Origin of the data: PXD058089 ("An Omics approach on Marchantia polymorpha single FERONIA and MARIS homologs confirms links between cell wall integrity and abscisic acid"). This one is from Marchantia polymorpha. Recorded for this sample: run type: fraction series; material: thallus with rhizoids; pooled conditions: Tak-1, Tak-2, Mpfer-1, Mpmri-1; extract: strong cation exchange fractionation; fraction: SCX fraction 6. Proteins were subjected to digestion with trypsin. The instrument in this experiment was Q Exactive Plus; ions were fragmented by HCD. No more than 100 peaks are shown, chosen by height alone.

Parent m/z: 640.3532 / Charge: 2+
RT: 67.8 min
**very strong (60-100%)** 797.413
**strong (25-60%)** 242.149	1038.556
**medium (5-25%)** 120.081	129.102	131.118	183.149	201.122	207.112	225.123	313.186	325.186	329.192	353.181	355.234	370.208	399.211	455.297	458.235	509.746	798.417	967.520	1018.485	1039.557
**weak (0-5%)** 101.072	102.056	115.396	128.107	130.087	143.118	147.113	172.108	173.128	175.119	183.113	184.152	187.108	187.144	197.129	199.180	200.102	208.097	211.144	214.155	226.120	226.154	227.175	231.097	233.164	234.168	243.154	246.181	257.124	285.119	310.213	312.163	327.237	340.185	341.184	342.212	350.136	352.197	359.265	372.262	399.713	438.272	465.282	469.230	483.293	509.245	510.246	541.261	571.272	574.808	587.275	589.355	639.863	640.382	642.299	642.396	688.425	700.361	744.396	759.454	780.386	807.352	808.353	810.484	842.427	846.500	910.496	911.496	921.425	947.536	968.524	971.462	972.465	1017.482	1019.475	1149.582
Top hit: LQAGLPLEEPGR (prob. 99%)
PTMs: none | Theoretical neutral mass: 1278.6932 Da | Backbone bonds with an ion: 9 of 11 | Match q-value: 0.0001 | Source protein: S1 motif domain-containing protein (AXG93_2997s1190, A0A176VSC3) | Position in protein: 582-593 | Neutral mass: 1278.692 Da
Fragment annotation: immonium Q (101.072), immonium E (102.056), int(QA-CO) (172.108), y1 (175.119), int(LP-CO) (183.149), int(LP-CO) M+1 (184.152), int(QA) (200.102), int(LP) (211.144), a2 (214.155), b2-NH3 (225.123), b2 (242.149), b2 M+1 (243.154), int(QAG) (257.124), y3-NH3 (312.163), b3 (313.186), y3 (329.192), int(PLE) (340.185), a4 (342.212), b4-H2O (352.197), b4-NH3 (353.181), b4 (370.208), y7²⁺ (399.211), y7²⁺ M+1 (399.713), a5 (455.297), y4 (458.235), b5-H2O (465.282), int(PLEE) (469.230), b5 (483.293), y11-H2O²⁺ (574.808), y5 (587.275), y6 (700.361), y7-NH3 (780.386), y7 (797.413), y7 M+1 (798.417), y8 (910.496), y8 M+1 (911.496), y9 (967.520), y9 M+1 (968.524), y10 (1038.556), y10 M+1 (1039.557), y11-NH3 (1149.582)